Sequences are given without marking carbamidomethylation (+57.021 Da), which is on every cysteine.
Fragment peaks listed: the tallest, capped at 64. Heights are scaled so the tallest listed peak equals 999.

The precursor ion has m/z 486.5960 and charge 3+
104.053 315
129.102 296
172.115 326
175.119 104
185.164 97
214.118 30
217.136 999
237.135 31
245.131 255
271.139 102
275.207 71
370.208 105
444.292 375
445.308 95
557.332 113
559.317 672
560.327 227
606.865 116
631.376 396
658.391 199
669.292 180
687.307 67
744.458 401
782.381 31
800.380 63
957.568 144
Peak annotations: 175.12 y1 +R | 444.29 y4 +GLV | 559.32 y5 +D | 658.39 y6 +V | 237.14 b2 +VH | 687.31 b6 | 800.38 b7 +L | 669.29 b6-H2O | 782.38 b7-H2O
Putative peptide: VHSEFSLVDGLVR [almost certain, 99%]
Modified residues: none
Molecular formula: C65H104N18O20
Calculated mass: 1456.7674 Da
Share of listed intensity explained: 30%
Precursor neutral mass: 1456.766 Da
Order not shown by the fragments: V1-H2, S3-S6, G10-V12

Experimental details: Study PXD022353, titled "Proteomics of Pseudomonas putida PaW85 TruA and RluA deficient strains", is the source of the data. The biological material was derived from Pseudomonas putida KT2440. Sample details: strain: PaW85 (KT2440 isogenic); material: whole cells; genotype: rluA deletion; medium: M9 glucose + casamino acids; time: mid-log phase. The peptides result from digestion with trypsin. The instrument in this experiment was LTQ Orbitrap XL.